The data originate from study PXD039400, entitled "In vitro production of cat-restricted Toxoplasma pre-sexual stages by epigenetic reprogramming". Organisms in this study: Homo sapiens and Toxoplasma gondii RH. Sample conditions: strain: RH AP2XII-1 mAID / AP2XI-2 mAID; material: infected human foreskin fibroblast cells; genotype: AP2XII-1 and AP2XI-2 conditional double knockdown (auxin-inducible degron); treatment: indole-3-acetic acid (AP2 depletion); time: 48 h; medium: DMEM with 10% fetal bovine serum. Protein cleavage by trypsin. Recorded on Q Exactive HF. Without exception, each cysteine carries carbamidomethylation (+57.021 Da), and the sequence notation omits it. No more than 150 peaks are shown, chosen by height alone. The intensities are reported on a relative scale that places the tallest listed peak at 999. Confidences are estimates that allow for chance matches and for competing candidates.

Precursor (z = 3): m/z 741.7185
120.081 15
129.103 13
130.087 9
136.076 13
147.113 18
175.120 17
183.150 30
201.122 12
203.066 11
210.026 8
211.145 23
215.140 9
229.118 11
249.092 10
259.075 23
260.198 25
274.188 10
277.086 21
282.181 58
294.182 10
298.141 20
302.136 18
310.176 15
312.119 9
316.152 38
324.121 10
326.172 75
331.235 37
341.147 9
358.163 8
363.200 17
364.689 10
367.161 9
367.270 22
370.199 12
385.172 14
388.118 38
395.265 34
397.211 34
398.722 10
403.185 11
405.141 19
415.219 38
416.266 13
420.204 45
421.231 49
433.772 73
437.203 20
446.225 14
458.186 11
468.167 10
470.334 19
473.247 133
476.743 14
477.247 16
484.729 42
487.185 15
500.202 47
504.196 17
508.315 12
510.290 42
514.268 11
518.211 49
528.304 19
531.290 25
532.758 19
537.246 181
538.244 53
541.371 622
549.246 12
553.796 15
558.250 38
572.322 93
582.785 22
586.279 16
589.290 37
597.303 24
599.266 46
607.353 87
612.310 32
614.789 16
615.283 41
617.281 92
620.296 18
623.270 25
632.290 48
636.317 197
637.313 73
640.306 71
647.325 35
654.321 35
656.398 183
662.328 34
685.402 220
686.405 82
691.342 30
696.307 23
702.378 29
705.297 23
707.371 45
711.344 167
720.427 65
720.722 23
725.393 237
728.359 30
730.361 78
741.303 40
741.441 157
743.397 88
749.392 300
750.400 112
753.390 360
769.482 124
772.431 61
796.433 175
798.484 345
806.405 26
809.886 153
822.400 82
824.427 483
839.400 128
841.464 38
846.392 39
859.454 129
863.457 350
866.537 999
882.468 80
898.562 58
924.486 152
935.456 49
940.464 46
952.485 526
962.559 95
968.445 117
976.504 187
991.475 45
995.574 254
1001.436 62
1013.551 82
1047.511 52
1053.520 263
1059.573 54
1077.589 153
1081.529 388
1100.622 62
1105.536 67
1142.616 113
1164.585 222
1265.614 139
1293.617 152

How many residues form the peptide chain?
It has 20 residues.

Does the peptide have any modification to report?
Yes, list oxidation on M11.

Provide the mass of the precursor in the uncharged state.
M = (m/z − 1.00728) × 3 = 2222.134 Da.

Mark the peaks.
147.113 is y1 +K; 260.198 is y2 +L; 331.235 is y3 +A; 541.371 is y5 +PL; 656.398 is y6 +D; 769.482 is y7 +I; 866.537 is y8 +P; 433.772 is y8++; 995.574 is y9 +E; 1142.616 is y10 +M[+15.9949]; 211.145 is b2 +LP; 326.172 is b3 +D; 597.303 is b5 +RD; 654.321 is b6 +G; 753.390 is b7 +V; 824.427 is b8 +A; 952.485 is b9 +Q; 476.743 is b9++; 1081.529 is b10 +E; 614.789 is b11++ +M[+15.9949]; 129.103 is y1-H2O; 130.087 is y1-NH3; 636.317 is b6-H2O; 935.456 is b9-NH3; 532.758 is b10-NH3++; 1293.617 is b12-CH4SO; 183.150 is a2; 725.393 is a7; 796.433 is a8; 924.486 is a9; 201.122 is int(ID-CO); 229.118 is int(ID); 249.092 is int(EM[+15.9949]-CO); 259.075 is int(EM[+15.9949]-H2O); 277.086 is int(EM[+15.9949]); 282.181 is int(PLA); 395.265 is int(PLAL); 397.211 is int(DPLA); 640.306 is int(PDRDGV); 477.247 is b9++ iso1

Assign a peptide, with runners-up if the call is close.
LPDRDGVAQEM[+15.9949]EPIDPLALK
ID confidence: very high, 99%

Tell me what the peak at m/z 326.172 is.
The identity of the m/z 326.172 peak is b3: the first 3 residues (LPD), charge 1+.

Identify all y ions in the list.
y1, y2, y3, y5, y6, y7, y8, y9 and y10.

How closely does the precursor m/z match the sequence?
Referenced to the computed m/z of 741.7157, the error is +3.8 ppm.